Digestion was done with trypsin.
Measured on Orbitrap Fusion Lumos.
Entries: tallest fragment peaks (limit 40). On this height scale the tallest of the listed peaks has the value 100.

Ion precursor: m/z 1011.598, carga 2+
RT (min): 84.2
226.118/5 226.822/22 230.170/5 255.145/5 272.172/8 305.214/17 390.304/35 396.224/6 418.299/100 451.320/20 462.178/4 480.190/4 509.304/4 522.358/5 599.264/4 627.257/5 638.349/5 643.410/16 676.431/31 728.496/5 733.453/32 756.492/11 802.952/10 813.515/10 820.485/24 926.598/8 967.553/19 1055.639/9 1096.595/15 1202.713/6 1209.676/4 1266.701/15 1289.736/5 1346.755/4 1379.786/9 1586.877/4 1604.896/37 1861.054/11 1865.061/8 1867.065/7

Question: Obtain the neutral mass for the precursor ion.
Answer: Computed: 2021.181 Da. Method: (m/z − 1.00728) × 2.

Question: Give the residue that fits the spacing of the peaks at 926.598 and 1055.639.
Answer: Difference 129.041, in line with glutamate (E) (residue mass 129.043).

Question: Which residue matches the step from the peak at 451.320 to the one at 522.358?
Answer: The interval measures 71.038 and matches alanine (A), residue mass 71.037.

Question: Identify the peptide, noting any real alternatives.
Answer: (tmtpro)-LPQLGIEFSGPGAK(tmtpro) (prob. 99%)

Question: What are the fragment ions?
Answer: 226.118 internal-PQ | 305.214 cleaved tag | 390.304 a1 | 396.224 internal-PQLG | 418.299 b1 | 451.320 y1 | 522.358 y2 | 638.349 internal-PQLGIE | 643.410 b3 | 676.431 y4 | 728.496 a4 | 733.453 y5 | 756.492 b4 | 802.952 y13^2 | 813.515 b5 | 820.485 y6 | 926.598 b6 | 967.553 y7 | 1055.639 b7 | 1096.595 y8 | 1202.713 b8 | 1209.676 y9 | 1266.701 y10 | 1289.736 b9 | 1346.755 b10 | 1379.786 y11 | 1586.877 y13-18 | 1604.896 y13